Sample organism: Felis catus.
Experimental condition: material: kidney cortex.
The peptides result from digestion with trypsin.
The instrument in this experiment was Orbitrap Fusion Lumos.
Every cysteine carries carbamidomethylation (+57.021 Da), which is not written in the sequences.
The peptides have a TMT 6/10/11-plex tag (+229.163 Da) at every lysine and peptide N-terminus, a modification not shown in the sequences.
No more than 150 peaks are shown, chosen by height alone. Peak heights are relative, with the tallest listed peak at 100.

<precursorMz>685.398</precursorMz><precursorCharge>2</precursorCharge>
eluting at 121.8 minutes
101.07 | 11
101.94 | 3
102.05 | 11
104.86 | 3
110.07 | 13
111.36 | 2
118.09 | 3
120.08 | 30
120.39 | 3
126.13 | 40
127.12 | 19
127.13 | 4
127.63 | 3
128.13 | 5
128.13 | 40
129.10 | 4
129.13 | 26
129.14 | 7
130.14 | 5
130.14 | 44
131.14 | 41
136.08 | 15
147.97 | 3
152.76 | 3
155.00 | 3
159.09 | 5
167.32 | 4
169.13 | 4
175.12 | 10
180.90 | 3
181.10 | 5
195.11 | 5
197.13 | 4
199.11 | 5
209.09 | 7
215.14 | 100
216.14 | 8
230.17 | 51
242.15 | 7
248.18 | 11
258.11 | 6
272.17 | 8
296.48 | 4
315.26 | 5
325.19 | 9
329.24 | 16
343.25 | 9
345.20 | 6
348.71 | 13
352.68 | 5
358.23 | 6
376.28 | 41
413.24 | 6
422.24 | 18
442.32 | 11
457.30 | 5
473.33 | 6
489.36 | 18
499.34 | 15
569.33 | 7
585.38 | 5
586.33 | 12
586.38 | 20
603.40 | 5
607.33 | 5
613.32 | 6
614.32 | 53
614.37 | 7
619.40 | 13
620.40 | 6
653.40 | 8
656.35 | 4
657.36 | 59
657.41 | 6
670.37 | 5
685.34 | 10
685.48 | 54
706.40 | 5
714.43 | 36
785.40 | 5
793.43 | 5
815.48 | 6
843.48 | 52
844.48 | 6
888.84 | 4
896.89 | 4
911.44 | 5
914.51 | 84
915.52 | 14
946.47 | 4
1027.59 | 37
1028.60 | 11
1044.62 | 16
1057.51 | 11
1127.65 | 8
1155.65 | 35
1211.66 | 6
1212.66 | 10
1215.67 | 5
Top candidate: VLGSQEALQPV
ID confidence: 0.99
Competing matches: -
Chemical formula: C58[13C]4H105N14[15N]O19 | Bond coverage: 10 of 10 | Source protein: Amine oxidase (MAOB, A0ABI7VS46) | Protein positions: 373-383 | Neutral mass: 1368.781 Da
Explained peaks:
101.07: Imm-Q
102.05: Imm-E
118.09: y1
126.13: reporter ion
127.12: reporter ion
127.13: reporter ion
128.13: reporter ion
128.13: reporter ion
129.13: reporter ion
129.14: reporter ion
130.14: reporter ion
130.14: reporter ion
131.14: reporter ion
197.13: y2-H2O
215.14: y2
216.14: y2 isotope
230.17: tag ion
325.19: y3-H2O
329.24: b1
442.32: b2
499.34: b3
586.38: b4
656.35: y6
714.43: b5
815.48: a6
843.48: b6
844.48: b6 isotope
911.44: y9-NH3
914.51: b7
915.52: b7 isotope
1027.59: b8
1028.60: b8 isotope
1127.65: a9
1155.65: b9